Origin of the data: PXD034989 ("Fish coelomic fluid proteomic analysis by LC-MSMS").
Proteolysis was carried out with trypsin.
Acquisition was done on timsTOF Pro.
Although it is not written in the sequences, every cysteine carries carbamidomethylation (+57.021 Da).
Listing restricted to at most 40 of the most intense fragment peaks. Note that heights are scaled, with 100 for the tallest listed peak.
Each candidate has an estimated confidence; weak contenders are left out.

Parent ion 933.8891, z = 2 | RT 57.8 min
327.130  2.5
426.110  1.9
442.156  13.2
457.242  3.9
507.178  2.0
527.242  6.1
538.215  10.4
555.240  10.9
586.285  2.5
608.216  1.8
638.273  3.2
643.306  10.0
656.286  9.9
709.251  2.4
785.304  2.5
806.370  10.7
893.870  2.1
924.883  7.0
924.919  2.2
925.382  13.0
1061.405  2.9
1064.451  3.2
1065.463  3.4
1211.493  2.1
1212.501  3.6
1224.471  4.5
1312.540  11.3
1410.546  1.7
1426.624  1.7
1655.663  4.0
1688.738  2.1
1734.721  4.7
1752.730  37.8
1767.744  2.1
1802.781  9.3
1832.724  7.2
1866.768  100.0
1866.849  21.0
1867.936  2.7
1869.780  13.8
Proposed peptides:
1. NPDDITM[Oxidation]EEYGEFYK [0.99]
Molecular formula: C82H115N17O31S; Intensity explained: 80%; Cleavages seen: 11 of 14; Stretches of unproven order: F13-K15
Labelled peaks: 327.13 [b3], 442.16 [b4], 457.24 [y3], 507.18 [internal-TM[Oxidation]EE], 527.24 [a5], 538.22 [b5-NH3], 555.24 [b5], 586.29 [y4], 638.27 [b6-H2O], 643.31 [y5], 656.29 [b6], 785.30 [b7-H2O], 806.37 [y6], 924.88 [parent-H2O 2+], 925.38 [parent-NH3 2+], 1061.41 [b9], 1064.45 [y8], 1065.46 [y8 M+1], 1211.49 [y9], 1224.47 [b10], 1312.54 [y10], 1410.55 [b12], 1655.66 [y13], 1688.74 [y14-CH4SO], 1734.72 [y14-H2O], 1752.73 [y14], 1866.77 [parent]